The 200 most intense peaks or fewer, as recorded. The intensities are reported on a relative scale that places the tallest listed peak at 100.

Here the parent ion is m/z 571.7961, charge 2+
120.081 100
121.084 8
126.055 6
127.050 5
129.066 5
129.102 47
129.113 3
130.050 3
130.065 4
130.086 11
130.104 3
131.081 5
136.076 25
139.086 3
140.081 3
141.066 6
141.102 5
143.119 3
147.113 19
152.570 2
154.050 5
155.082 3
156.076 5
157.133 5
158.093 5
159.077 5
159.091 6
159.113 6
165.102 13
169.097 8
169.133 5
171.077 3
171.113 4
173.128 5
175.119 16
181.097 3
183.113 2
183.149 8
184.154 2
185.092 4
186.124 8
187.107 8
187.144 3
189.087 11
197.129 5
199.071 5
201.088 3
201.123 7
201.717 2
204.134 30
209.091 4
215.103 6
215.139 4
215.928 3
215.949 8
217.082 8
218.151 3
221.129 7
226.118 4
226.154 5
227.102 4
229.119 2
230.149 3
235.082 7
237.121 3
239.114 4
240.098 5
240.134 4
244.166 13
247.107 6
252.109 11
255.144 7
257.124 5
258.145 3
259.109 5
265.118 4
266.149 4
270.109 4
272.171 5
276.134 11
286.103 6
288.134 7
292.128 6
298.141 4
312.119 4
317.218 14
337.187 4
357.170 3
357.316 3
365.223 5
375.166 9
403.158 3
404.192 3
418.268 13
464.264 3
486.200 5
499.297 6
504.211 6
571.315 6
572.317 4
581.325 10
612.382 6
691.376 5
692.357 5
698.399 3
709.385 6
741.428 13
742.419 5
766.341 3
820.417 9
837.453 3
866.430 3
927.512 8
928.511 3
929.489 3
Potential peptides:
1. GTFQQYTIGK: 0.99
Modifications: none | Calculated mass: 1141.5768 Da | Bond coverage: 8 of 9 | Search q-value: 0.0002 | Measured neutral mass: 1141.578 Da | Termini: one end was not made by the enzyme | Stretches of unproven order: G1-T2
Peak assignments:
* 120.081 = imm F
* 121.084 = imm F isotope
* 129.102 = y(1)-H2O
* 130.086 = y(1)-NH3
* 131.081 = a(2)
* 136.076 = imm Y
* 141.066 = b(2)-H2O
* 147.113 = y(1)
* 159.077 = b(2)
* 186.124 = y(2)-H2O
* 187.107 = y(2)-NH3
* 204.134 = y(2)
* 288.134 = b(3)-H2O
* 317.218 = y(3)
* 404.192 = FQQ internal
* 418.268 = y(4)
* 581.325 = y(5)
* 691.376 = y(6)-H2O
* 692.357 = y(6)-NH3
* 709.385 = y(6)
* 820.417 = y(7)-NH3
* 837.453 = y(7)

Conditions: Sample conditions: material: conidial surface peptides (trypsin shaving); medium: potato dextrose agar. The protein sample was treated with trypsin for digestion. The instrument in this experiment was Q Exactive HF.